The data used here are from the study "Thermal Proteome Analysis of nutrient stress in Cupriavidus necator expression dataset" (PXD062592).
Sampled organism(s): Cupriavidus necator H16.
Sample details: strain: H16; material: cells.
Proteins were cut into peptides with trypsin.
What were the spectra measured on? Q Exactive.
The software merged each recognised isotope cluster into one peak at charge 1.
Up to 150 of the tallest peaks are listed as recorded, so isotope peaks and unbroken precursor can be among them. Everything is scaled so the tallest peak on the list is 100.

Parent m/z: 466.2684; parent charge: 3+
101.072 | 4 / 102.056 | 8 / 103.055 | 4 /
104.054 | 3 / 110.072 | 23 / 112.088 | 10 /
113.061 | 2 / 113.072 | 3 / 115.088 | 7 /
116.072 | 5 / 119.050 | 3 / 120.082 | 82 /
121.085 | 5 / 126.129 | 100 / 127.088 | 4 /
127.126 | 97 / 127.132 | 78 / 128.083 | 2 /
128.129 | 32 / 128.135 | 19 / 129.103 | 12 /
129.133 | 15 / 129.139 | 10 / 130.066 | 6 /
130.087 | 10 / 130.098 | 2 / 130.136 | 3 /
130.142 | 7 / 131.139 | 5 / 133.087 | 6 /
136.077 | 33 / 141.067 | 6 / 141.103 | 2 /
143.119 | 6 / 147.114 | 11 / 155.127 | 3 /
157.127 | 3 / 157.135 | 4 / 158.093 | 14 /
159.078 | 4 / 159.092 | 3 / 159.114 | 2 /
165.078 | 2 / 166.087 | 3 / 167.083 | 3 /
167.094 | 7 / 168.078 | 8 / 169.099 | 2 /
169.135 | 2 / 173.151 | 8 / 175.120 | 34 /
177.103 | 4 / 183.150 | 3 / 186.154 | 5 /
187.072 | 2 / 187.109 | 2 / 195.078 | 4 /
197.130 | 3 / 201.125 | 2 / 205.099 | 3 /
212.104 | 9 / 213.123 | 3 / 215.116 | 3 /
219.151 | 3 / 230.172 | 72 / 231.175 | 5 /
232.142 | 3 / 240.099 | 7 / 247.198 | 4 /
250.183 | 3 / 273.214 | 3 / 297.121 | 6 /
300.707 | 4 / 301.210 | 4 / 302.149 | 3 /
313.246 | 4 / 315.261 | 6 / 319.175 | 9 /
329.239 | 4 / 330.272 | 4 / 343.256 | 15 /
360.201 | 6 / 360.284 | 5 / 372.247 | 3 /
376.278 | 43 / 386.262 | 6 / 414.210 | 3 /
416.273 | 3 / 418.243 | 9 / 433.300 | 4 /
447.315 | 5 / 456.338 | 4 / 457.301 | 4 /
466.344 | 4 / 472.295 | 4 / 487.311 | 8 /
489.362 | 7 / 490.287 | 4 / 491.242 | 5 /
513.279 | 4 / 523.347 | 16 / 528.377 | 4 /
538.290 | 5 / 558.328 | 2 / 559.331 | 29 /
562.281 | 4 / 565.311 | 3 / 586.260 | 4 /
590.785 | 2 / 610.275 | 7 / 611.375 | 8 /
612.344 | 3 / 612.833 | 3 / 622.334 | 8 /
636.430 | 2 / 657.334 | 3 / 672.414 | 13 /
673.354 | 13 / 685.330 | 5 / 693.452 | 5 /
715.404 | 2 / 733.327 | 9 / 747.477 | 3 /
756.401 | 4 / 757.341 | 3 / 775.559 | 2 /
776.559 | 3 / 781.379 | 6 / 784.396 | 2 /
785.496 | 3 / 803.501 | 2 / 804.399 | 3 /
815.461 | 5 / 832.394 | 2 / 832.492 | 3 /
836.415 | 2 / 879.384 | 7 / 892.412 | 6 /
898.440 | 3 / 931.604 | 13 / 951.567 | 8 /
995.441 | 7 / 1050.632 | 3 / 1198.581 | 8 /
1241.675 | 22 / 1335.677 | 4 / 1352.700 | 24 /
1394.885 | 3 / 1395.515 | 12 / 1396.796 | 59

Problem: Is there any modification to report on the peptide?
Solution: Yes. What should be reported: a TMT 6/10/11-plex tag on the N-terminus.

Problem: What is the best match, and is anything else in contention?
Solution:
1. [TMT6plex]-IREFGFVSGR (confident, 99%)

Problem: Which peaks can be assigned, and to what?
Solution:
126.129 reporter
127.126 reporter
120.082 immonium F
127.132 reporter
230.172 whole tag
1396.796 precursor
175.120 y1
128.129 reporter
128.135 reporter
343.256 b1
129.133 reporter
158.093 y1-NH3
112.088 immonium R-NH3
129.139 reporter
319.175 y3
418.243 y4
622.334 y6
611.375 b3-NH3
102.056 immonium E
130.142 reporter
315.261 a1
131.139 reporter
231.175 whole tag iso1
815.461 b5-NH3
121.085 immonium F iso1
490.287 b6^2
215.116 y2-NH3
232.142 y2
302.149 y3-NH3
130.136 reporter
565.311 y5
832.492 b5
250.183 b2^2
898.440 y8

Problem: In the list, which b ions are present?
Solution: b1, b2, b5 and b6.